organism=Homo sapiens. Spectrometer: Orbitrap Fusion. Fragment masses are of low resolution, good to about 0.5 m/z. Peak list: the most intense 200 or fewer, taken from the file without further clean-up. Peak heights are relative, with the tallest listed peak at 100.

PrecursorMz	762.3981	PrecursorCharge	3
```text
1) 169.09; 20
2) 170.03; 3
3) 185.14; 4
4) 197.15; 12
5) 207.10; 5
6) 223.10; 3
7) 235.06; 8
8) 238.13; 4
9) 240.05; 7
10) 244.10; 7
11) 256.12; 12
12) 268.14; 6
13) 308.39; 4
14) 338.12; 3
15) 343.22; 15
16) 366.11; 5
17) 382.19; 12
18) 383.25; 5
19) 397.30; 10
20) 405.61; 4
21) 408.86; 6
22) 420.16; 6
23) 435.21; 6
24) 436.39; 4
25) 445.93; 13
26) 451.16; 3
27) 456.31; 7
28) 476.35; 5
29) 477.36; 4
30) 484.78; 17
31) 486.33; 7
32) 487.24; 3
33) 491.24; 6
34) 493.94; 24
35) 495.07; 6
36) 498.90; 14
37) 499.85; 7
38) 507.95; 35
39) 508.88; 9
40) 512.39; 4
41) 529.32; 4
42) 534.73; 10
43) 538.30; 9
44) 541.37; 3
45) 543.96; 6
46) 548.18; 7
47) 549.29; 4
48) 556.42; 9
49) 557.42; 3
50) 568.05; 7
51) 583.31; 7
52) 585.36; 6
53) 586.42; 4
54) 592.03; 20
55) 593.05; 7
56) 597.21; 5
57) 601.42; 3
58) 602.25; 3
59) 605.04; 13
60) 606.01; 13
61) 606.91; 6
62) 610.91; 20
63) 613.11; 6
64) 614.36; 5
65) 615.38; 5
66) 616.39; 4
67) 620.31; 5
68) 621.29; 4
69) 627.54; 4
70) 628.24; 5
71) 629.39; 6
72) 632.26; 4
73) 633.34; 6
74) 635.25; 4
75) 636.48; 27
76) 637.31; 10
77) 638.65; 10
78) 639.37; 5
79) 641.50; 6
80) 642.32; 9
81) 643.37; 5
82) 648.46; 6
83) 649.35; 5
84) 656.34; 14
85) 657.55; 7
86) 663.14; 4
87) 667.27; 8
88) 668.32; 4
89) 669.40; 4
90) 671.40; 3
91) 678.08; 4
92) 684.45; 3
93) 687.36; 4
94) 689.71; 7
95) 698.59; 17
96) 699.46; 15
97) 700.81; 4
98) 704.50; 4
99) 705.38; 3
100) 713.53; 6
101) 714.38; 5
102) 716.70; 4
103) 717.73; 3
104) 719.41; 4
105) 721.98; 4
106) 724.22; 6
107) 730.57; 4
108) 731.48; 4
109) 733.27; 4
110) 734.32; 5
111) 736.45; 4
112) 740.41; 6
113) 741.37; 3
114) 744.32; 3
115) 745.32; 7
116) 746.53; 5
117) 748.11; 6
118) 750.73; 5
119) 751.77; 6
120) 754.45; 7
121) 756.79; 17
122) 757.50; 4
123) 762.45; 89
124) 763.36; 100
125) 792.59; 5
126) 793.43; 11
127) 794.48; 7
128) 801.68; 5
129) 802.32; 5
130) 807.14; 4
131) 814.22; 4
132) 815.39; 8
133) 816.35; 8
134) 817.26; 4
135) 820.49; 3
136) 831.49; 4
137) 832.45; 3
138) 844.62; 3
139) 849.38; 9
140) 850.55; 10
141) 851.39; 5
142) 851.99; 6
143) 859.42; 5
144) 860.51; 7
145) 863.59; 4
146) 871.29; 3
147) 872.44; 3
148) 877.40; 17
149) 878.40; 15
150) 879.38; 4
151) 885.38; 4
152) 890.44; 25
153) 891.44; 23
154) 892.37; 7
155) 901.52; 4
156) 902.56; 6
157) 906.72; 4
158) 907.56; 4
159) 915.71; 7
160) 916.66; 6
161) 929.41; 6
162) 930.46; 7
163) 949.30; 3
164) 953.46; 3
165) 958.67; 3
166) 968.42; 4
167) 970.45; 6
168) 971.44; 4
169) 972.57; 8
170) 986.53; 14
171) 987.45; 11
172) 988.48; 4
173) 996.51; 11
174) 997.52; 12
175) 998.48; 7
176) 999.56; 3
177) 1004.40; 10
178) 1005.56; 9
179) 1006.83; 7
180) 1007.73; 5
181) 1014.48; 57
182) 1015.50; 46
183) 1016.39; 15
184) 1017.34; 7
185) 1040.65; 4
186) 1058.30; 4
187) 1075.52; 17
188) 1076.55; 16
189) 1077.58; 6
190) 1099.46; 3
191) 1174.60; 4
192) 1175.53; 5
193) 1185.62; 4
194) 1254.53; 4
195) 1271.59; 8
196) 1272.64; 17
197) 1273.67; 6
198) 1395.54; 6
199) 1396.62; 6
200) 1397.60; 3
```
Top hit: EQDQR[Label:13C(6)15N(4)]PLHPVANPHAEISTK[Label:13C(6)15N(2)], probability 99%
Modified residues: a heavy SILAC label on R5 and a heavy SILAC label on K20
Formula: C85[13C]12H155N25[15N]6O32
Theoretical neutral mass: 2284.1679 Da
Precursor error: +2.0 ppm
Matched intensity: 23%
Bonds covered: 13 of 19
From protein: Cell growth-regulating nucleolar protein (LYAR, Q9NX58)
Position in protein: 149-168
Taxon: Homo sapiens
Measured neutral mass: 2284.172 Da
Residues whose order the peaks leave open: E1-R5, P6-L7, T19-K20
Ion assignments: 1014.48 (b8 or y18^2+), 507.95 (b8^2+ or y14^3+), 636.48 (y12^2+), 890.44 (y8), 610.91 (b16^3+), 877.40 (b7), 698.59 (b12^2+), 1075.52 (y10), 343.22 (y3), 656.34 (y6), 606.01 (b10^2+), 256.12 (y2), 793.43 (y7), 1004.40 (y9), 556.42 (b9^2+), 538.30 (y10^2+), 815.39 (b14^2+), 667.27 (b5), 1271.59 (y12), 915.71 (b16^2+), 456.31 (y4), 794.48 (y7 iso1), 240.05 (b2-18), 641.50 (b11^2+), 585.36 (y5), 859.42 (b7-18), 668.32 (b5 iso1), 1174.60 (y11), 238.13 (y2-18)